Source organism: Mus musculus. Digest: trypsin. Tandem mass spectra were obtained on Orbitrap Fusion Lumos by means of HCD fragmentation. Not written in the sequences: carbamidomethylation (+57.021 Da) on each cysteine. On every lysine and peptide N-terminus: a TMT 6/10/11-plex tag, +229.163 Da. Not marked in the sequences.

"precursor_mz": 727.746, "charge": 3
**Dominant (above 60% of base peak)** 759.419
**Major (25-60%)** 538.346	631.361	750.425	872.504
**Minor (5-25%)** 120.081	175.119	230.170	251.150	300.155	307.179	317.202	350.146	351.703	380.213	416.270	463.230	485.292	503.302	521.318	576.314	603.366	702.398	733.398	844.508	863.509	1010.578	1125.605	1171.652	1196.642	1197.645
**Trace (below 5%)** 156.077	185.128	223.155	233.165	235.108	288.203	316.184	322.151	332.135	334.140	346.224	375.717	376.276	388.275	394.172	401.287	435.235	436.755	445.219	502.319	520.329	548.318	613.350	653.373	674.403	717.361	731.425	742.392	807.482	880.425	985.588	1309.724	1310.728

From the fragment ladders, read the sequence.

Precursor record: m/z 727.746 | charge 3+ | neutral mass 2180.216 Da.

Start at 19.018 (water plus a proton) and follow the y series from the C-terminus:
y1 175.119: +156.101 = R
y2 288.203: +113.084 = L/I
y3 401.287: +113.084 = L/I
y4 538.346: +137.059 = H
y5 653.373: +115.027 = D
y6 750.425: +97.052 = P
y7 863.509: +113.084 = L/I
y8 1010.578: +147.069 = F
y9 1125.605: +115.027 = D
y10 1196.642: +71.037 = A
y11 1309.724: +113.082 = L/I
From the last y ion to the whole peptide (MH+): 871.50 = an open gap

The b ions, taken from the N-terminus, build up from a proton (1.007):
b1 317.202: +316.195 = S with the terminal +229.16
b2 416.270: +99.068 = V
b3 503.302: +87.032 = S
b4 631.361: +128.059 = Q
b5 702.398: +71.037 = A
b6 759.419: +57.021 = G
b7 872.504: +113.085 = L/I
b8 985.588: +113.084 = L/I
b(n) 1171.652: +186.064 = perhaps W, or A + D, or E + G (order unknown)

Matched to SVSQAGLLADFIPDHLLR, 2180.216 Da calc. The mass differences alone cannot distinguish L from I.

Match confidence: very high, 99%
Ions assigned: imm(F) 120.081, y1 175.119, internal LA 185.128, internal HL-CO 223.155, tag ion 230.170, internal HL 251.150, y2 288.203, internal LAD 300.155, b1 317.202, internal ADF 334.140, internal PDH 350.146, y6(2+) 375.717, a2 388.275, y3 401.287, b2 416.270, internal IPDH 463.230, b3-H2O 485.292, b3 503.302, y4-NH3 521.318, y4 538.346, internal PDHLL 576.314, a4 603.366, b4-H2O 613.350, b4 631.361, y5 653.373, a5 674.403, b5 702.398, a6 731.425, y6-NH3 733.398, b6-NH3 742.392, y6 750.425, b6 759.419, a7 844.508, y7 863.509, b7 872.504, b8 985.588, y8 1010.578, y9 1125.605, b10 1171.652, y10 1196.642, y10+i 1197.645, y11 1309.724, y11+i 1310.728